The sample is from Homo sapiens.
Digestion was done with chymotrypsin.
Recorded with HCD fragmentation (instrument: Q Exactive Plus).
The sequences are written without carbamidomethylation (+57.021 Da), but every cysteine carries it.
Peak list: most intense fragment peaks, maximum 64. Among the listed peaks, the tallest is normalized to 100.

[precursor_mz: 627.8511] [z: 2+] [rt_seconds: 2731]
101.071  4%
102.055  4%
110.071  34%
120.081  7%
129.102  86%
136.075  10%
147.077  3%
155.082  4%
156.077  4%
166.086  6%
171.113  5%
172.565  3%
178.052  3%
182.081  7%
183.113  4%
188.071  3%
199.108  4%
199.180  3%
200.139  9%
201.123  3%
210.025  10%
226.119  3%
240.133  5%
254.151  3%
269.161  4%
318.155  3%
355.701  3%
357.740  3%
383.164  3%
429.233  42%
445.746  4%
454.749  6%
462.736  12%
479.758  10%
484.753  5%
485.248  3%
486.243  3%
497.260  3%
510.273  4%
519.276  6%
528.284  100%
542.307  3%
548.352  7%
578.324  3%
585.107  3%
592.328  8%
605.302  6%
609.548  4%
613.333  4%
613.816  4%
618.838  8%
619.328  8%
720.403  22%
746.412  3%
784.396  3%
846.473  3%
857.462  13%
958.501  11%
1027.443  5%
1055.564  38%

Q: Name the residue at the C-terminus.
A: Phenylalanine, written F.

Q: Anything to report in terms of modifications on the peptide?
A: Negative.

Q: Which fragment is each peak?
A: 528.284 y9++, 429.233 y7++, 1055.564 y9+, 110.071 imm(H), 720.403 y6+, 857.462 y7+, 958.501 y8+, 479.758 y8++, 200.139 b2+, 120.081 imm(F), 548.352 y4+, 519.276 y9-H2O++, 166.086 y1+, 171.113 internal PT-CO, 199.108 internal PT, 183.113 b2-NH3+

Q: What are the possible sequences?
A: AKPTHGDIIRF (prob. 99%)

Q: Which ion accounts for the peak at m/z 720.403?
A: What appears at m/z 720.403 is y6+, namely the last 6 residues (GDIIRF), charge 1+.

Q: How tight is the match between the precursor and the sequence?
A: Calculation gives m/z 627.8513, hence an error of -0.3 ppm.

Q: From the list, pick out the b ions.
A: b2.